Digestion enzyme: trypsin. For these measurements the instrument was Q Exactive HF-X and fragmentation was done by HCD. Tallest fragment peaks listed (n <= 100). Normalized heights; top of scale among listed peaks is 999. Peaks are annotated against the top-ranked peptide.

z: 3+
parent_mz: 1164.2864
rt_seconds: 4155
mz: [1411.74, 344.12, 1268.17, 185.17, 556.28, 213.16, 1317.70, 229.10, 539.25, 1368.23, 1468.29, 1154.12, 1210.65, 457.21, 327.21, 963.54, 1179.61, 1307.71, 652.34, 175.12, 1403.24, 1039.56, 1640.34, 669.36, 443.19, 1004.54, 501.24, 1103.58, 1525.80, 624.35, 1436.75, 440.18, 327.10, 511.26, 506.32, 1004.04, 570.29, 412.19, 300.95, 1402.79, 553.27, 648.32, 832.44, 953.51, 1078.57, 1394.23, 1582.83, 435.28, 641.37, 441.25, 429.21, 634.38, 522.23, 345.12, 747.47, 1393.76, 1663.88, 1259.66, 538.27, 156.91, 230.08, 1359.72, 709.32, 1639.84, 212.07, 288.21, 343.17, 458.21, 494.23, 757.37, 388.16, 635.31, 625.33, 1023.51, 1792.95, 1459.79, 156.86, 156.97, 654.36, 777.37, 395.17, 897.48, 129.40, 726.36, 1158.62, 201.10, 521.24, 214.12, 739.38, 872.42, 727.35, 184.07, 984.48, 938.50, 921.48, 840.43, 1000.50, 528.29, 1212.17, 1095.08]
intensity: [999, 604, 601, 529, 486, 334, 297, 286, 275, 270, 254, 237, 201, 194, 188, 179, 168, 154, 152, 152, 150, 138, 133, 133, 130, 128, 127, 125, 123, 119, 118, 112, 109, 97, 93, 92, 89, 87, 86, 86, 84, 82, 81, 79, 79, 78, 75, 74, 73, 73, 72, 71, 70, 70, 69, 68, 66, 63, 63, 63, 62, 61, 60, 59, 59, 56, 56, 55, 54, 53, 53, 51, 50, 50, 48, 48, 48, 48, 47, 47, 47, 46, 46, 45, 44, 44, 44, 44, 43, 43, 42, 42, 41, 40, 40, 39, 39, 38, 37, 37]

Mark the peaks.
m/z 1411.74: y25^2+
m/z 344.12: int NND
m/z 1268.17: y22^2+
m/z 185.17: a2
m/z 556.28: b5
m/z 213.16: b2
m/z 1317.70: y23^2+
m/z 229.10: int NN
m/z 539.25: b5-NH3
m/z 1368.23: y24^2+
m/z 1468.29: y26^2+
m/z 1154.12: y20^2+
m/z 1210.65: y21^2+
m/z 457.21: int NNDI
m/z 327.21: b3
m/z 963.54: y8
m/z 1179.61: y10
m/z 1307.71: y11
m/z 652.34: b6-NH3
m/z 175.12: y1
m/z 1403.24: y25-NH3^2+
m/z 1039.56: y18^2+
m/z 1640.34: y29^2+ 13C
m/z 669.36: b6
m/z 443.19: int VNND
m/z 1004.54: y17^2+ 13C
m/z 1103.58: y19^2+
m/z 1525.80: y27^2+
m/z 1436.75: y12
m/z 506.32: y4
m/z 1004.04: y17^2+
m/z 832.44: y14^2+
m/z 953.51: y16^2+
m/z 1078.57: y9
m/z 1582.83: y28^2+
m/z 435.28: y3
m/z 641.37: a6
m/z 441.25: b4
m/z 634.38: y5
m/z 747.47: y6
m/z 1663.88: y14
m/z 1259.66: y22-NH3^2+
m/z 538.27: b5-H2O
m/z 230.08: int ND
m/z 1359.72: y24-NH3^2+
m/z 1639.84: y29^2+
m/z 288.21: y2
m/z 343.17: int NDI
m/z 1792.95: y15
m/z 1459.79: y26-NH3^2+
m/z 654.36: y11^2+
m/z 1158.62: precursor-NH3^3+
m/z 201.10: int NN-CO
m/z 214.12: int VN
m/z 739.38: b7-NH3
m/z 938.50: b9-H2O
m/z 840.43: b8-NH3
m/z 528.29: a5
m/z 1095.08: y19-NH3^2+

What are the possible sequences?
{"LVNNDISTVDLTQATLENIEKTDSELQAFIR": "99%"}

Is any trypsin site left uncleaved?
The chain stayed uncut after K21, which makes 1.

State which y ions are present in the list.
y1, y2, y3, y4, y5, y6, y8, y9, y10, y11, y12, y14, y15, y16, y17, y18, y19, y20, y21, y22, y23, y24, y25, y26, y27, y28 and y29.

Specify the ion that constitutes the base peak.
m/z 1411.74 is assigned as y25^2+, that is, the last 25 residues (STVDLTQATLENIEKTDSELQAFIR), charge 2+.

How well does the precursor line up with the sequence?
Error +15.3 ppm vs. calculated m/z 1164.2686.